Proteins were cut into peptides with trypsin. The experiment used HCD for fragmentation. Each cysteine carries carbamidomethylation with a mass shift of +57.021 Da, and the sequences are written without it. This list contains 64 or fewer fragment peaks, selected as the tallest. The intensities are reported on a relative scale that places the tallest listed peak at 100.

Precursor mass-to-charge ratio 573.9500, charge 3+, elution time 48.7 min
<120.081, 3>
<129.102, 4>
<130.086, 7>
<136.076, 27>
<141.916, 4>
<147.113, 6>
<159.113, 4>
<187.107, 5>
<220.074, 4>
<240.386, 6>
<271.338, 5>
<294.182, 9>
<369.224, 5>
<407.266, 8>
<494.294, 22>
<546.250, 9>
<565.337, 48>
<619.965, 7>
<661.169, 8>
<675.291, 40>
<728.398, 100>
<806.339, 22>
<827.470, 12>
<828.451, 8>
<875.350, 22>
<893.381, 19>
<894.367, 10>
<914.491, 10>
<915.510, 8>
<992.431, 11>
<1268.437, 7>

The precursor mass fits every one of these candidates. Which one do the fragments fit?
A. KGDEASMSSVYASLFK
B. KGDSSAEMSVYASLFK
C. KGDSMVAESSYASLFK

Candidate B, KGDSSAEMSVYASLFK.

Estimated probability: 90%
Assignments: 120.081 -> immonium F; 129.102 -> y1-H2O; 130.086 -> y1-NH3; 136.076 -> immonium Y; 147.113 -> y1; 159.113 -> int SV-CO; 187.107 -> int SV; 294.182 -> y2; 407.266 -> y3; 494.294 -> y4; 546.250 -> b6; 565.337 -> y5; 675.291 -> b7; 728.398 -> y6; 806.339 -> b8; 827.470 -> y7; 875.350 -> b9-H2O; 893.381 -> b9; 914.491 -> y8; 992.431 -> b10